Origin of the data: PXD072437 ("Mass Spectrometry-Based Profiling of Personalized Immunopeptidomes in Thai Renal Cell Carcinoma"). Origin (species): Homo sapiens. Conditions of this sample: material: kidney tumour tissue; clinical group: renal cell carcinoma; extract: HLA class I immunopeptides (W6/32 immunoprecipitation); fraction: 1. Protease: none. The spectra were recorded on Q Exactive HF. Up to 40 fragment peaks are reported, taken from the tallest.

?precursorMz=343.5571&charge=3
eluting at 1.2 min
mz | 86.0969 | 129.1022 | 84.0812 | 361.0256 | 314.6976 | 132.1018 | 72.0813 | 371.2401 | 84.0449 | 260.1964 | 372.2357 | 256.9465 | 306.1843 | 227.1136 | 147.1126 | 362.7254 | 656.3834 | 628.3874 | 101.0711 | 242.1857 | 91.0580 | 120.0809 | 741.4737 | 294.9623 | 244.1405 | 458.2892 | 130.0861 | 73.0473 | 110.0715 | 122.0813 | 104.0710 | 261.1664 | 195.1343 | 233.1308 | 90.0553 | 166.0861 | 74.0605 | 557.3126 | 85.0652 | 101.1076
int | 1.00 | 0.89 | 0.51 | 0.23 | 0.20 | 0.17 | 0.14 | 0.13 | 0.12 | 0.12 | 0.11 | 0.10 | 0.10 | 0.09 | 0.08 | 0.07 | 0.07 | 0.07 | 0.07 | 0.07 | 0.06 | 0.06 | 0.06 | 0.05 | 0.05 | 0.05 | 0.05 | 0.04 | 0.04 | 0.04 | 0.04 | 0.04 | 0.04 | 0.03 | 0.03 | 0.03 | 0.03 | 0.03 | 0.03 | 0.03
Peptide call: SRKQGVIKL - 99%
Chemical formula: C45H85N15O12 | Precursor mass error: -0.7 ppm | Share of listed intensity explained: 51% | Bonds covered: 6 of 8 | From protein: Microspherule protein 1 (MCRS1, Q96EZ8) | Residues: 388-396 | Stretches of unproven order: S1-R2, Q4-G5
Matched peaks: {"immonium V": 72.0813, "immonium Q-NH3": 84.0449, "immonium K-NH3": 84.0812, "immonium L/I": 86.0969, "immonium Q": 101.0711, "immonium K": 101.1076, "y1": 132.1018, "b2-NH3": 227.1136, "y2-H2O": 242.1857, "b2": 244.1405, "y2": 260.1964, "b3": 372.2357, "b5": 557.3126, "a6": 628.3874, "b6": 656.3834}